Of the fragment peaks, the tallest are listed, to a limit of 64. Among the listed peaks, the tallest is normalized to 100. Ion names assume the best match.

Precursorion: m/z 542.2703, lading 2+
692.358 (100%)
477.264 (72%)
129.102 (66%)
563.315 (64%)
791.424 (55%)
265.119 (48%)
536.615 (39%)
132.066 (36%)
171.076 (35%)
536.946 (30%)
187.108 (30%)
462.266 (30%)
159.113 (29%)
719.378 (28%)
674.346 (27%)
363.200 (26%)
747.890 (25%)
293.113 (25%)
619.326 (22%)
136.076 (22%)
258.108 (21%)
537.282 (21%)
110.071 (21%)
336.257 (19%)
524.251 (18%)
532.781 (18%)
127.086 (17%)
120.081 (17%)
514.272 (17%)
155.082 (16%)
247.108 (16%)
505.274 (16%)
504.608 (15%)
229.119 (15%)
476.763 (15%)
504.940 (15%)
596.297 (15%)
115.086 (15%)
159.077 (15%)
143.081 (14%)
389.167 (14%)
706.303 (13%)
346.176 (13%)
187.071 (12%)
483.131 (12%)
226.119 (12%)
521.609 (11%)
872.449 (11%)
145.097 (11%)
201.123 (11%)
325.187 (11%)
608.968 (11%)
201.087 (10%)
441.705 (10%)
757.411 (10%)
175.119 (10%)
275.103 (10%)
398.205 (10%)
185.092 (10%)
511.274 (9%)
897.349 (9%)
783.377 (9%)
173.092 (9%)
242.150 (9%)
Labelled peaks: 175.119 is y1 +R, 363.200 is y3 +TS, 462.266 is y4 +V, 563.315 is y5 +T, 692.358 is y6 +E, 791.424 is y7 +V, 293.113 is b2 +EY, 346.176 is y3-NH3, 674.346 is y6-H2O, 275.103 is b2-H2O, 265.119 is a2, 136.076 is immonium Y
Shortlist:
1. EYVETVTSR - 0.99
Mods: none | Calculated mass: 1082.5244 Da | Explained intensity: 31% | Backbone bonds with an ion: 6 of 8 | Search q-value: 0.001 | Precursor neutral mass: 1082.526 Da | Order taken from the database: E1-Y2, T7-S8

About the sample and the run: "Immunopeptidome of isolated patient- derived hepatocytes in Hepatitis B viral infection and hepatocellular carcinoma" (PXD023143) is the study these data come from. This one is from Homo sapiens. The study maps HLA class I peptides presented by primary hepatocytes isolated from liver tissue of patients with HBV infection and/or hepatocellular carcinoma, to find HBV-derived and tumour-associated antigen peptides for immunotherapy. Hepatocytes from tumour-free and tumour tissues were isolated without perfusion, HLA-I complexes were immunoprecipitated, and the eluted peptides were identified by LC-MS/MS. The sample: extract: HLA-I bound peptides (immunoprecipitation). These peptides were analyzed without prior protease digestion. Run on Orbitrap Fusion Lumos, fragmented with HCD.